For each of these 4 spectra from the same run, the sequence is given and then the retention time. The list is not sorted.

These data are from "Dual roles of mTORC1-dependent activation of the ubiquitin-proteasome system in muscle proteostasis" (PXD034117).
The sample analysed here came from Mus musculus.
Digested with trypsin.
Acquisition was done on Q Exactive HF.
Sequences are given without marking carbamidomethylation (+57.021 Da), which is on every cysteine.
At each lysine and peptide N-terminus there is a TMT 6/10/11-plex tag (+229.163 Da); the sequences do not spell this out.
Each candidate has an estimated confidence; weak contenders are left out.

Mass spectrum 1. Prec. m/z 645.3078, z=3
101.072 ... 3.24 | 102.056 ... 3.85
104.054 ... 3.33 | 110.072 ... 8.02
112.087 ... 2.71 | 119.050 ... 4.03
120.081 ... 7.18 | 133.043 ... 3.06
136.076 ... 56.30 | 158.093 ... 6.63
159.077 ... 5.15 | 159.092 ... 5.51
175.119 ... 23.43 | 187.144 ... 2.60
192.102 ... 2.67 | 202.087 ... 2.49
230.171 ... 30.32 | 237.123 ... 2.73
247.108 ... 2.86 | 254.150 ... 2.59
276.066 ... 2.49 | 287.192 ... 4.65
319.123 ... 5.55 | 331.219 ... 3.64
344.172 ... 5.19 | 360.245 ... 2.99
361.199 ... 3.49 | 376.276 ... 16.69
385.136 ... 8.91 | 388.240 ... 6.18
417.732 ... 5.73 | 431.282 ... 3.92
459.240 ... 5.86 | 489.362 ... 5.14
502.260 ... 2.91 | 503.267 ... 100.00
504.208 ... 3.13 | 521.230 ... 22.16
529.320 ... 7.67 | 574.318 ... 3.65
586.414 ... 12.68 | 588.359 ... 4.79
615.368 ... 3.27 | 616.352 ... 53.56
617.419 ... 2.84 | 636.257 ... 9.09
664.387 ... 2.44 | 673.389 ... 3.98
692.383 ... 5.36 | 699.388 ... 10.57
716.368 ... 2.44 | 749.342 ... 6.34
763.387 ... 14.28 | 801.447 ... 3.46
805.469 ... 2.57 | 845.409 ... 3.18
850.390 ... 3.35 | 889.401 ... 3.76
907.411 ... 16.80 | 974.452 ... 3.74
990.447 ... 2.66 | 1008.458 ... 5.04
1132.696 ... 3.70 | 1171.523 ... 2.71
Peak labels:
y1 +R: 175.12
y2 +W: 361.20
y3 +C: 521.23
y4 +D: 636.26
y5 +L: 749.34
y6 +T: 850.39
y7 +G: 907.41
y8 +T: 1008.46
y9 +Y: 1171.52
b1 +G: 287.19
b2 +T: 388.24
b3 +D: 503.27
b4 +I: 616.35
b5 +M(ox): 763.39
y1-NH3: 158.09
y2-NH3: 344.17
y3-NH3: 504.21
y7-H2O: 889.40
y8-H2O: 990.45
b5-CH4SO: 699.39
a2: 360.25
a4: 588.36
int TG: 159.08
int DC: 276.07
imm. M: 104.05
imm. R-NH3: 112.09
imm. C(cam): 133.04
imm. Y: 136.08
imm. W: 159.09
intact tag: 230.17
Matches: {"GTDIM(ox)YTGTLDCWR": "almost certain, 99%"}
Likely co-fragmented peptide: GTWVQLK [z=2] - y1 376.28, y2 489.36, b3 574.32, y3 617.42, b4 673.39, b5 801.45
Eluted at 57.8 min

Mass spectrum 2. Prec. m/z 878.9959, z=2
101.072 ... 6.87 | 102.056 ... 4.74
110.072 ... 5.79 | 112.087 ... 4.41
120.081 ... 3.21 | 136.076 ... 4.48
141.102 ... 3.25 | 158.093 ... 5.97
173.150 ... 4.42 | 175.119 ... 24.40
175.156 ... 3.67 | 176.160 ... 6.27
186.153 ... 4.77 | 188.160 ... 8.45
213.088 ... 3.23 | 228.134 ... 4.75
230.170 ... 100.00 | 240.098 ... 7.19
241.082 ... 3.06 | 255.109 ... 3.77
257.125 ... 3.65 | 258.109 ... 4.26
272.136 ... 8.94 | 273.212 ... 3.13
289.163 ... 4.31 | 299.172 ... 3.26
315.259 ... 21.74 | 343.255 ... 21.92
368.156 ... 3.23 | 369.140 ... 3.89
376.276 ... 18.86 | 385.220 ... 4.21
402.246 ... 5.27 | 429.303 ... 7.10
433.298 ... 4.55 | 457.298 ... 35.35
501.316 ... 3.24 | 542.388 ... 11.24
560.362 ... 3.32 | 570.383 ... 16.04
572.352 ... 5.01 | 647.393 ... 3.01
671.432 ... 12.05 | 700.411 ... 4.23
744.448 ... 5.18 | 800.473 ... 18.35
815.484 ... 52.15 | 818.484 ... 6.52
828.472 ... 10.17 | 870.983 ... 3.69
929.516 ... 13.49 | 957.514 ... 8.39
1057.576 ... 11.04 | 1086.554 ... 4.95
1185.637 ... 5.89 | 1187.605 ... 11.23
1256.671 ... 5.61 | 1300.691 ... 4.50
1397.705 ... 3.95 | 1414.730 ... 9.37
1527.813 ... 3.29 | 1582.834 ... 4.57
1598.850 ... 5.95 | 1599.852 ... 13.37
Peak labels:
y1 +R: 175.12
y2 +N: 289.16
y3 +L: 402.25
y4 +V: 501.32
y5 +A: 572.35
y6 +Q: 700.41
y7 +Q: 828.47
y8 +E: 957.51
y9 +E: 1086.55
y10 +T: 1187.61
y11 +I: 1300.69
y12 +N: 1414.73
b1 +L: 343.26
b2 +N: 457.30
b3 +I: 570.38
b4 +T: 671.43
b5 +E: 800.47
b6 +E: 929.52
b7 +Q: 1057.58
b8 +Q: 1185.64
b9 +A: 1256.67
y1-NH3: 158.09
y2-NH3: 272.14
y3-NH3: 385.22
y12-NH3: 1397.71
a1: 315.26
a2: 429.30
a3: 542.39
int NI: 228.13
int EQ-H2O: 240.10
int QQ: 257.13
int EQ: 258.11
int QAV: 299.17
imm. Q: 101.07
imm. E: 102.06
imm. R-NH3: 112.09
intact tag: 230.17
Matches: {"LNITEEQQAVLNR": "almost certain, 99%"}
Eluted at 55.6 min

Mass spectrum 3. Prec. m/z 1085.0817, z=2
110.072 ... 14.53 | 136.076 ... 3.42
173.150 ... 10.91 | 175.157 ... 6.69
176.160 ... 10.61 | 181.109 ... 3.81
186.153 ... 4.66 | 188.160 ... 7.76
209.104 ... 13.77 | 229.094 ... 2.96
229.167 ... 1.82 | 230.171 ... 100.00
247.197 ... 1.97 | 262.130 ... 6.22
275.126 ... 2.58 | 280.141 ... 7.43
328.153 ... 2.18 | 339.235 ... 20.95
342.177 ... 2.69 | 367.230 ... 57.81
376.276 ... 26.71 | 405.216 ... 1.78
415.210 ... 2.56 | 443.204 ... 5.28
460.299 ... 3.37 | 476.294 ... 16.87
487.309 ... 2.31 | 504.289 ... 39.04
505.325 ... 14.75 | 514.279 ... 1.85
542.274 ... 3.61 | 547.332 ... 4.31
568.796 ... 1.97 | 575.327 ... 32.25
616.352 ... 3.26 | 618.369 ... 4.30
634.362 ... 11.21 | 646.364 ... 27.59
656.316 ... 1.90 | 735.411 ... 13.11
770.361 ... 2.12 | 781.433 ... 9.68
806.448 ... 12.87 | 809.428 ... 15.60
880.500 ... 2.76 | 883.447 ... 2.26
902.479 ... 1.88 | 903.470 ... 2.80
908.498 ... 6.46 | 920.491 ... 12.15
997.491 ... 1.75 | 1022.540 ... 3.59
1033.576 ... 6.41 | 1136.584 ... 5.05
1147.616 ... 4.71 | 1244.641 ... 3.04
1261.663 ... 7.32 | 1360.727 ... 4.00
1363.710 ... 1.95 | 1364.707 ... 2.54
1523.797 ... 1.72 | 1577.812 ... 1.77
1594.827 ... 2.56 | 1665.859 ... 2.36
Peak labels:
y1 +K: 376.28
y3 +EE: 634.36
y4 +T: 735.41
y5 +A: 806.45
y6 +N: 920.49
y7 +L: 1033.58
y8 +N: 1147.62
y9 +N: 1261.66
y10 +V: 1360.73
y11 +Y: 1523.80
y12 +A: 1594.83
y13 +A: 1665.86
b1 +H: 367.23
b2 +H: 504.29
b3 +A: 575.33
b4 +A: 646.36
b5 +Y: 809.43
b6 +V: 908.50
b7 +N: 1022.54
b8 +N: 1136.58
b8²⁺: 568.80
b10 +LN: 1363.71
y2-H2O: 487.31
y3-H2O: 616.35
y6-H2O: 902.48
y6-NH3: 903.47
y9-NH3: 1244.64
y12-NH3: 1577.81
a1: 339.24
a2: 476.29
a3: 547.33
a4: 618.37
a5: 781.43
a6: 880.50
int HA-CO: 181.11
int HA: 209.10
int NN: 229.09
int HAA: 280.14
int NNL: 342.18
int AAYV: 405.22
int HAAY: 443.20
imm. H: 110.07
imm. Y: 136.08
intact tag: 230.17
b10 M+1: 1364.71
Matches: {"HHAAYVNNLNATEEK": "almost certain, 99%"}
Eluted at 26.4 min

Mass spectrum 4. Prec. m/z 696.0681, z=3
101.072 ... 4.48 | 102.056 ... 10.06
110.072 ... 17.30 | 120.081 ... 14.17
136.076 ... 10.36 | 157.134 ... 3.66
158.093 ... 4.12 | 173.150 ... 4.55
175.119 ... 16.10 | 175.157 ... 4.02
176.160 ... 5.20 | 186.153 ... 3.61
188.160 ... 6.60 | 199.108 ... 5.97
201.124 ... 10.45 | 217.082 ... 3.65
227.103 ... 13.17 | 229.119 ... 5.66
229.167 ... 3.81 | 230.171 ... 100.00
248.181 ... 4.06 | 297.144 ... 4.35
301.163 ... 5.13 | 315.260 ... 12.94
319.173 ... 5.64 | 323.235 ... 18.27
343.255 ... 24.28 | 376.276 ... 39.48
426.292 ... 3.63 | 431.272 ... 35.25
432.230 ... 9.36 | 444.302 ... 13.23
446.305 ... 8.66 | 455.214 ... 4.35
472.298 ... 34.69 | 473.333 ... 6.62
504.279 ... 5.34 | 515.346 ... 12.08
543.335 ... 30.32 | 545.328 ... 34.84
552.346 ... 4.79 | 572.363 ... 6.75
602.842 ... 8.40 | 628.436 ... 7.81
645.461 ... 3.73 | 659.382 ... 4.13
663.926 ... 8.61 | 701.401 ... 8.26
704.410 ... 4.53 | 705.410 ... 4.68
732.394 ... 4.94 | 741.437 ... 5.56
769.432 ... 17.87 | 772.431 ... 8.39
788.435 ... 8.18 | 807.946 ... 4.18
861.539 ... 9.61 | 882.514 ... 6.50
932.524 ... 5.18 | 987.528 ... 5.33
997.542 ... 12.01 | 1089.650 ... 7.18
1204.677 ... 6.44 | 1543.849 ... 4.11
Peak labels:
y1 +K: 376.28
y3 +LR: 645.46
y3²⁺: 323.24
y5 +SE: 861.54
y5²⁺: 431.27
y7 +LD: 1089.65
y7²⁺: 545.33
y8 +D: 1204.68
y8²⁺: 602.84
y9²⁺ +L: 659.38
y11 +PE: 1543.85
y11²⁺: 772.43
y12²⁺ +A: 807.95
b1 +L: 343.26
b2 +E: 472.30
b3 +A: 543.34
b5 +PE: 769.43
b6 +L: 882.51
b7 +D: 997.54
y3-NH3: 628.44
a1: 315.26
a2: 444.30
a5: 741.44
int PE-CO: 199.11
int LD-CO: 201.12
int SE: 217.08
int PE: 227.10
int LD: 229.12
int PELD: 455.21
imm. E: 102.06
intact tag: 230.17
Matches: {"LEAPELDLDSELRK": "almost certain, 99%"}
Eluted at 68.3 min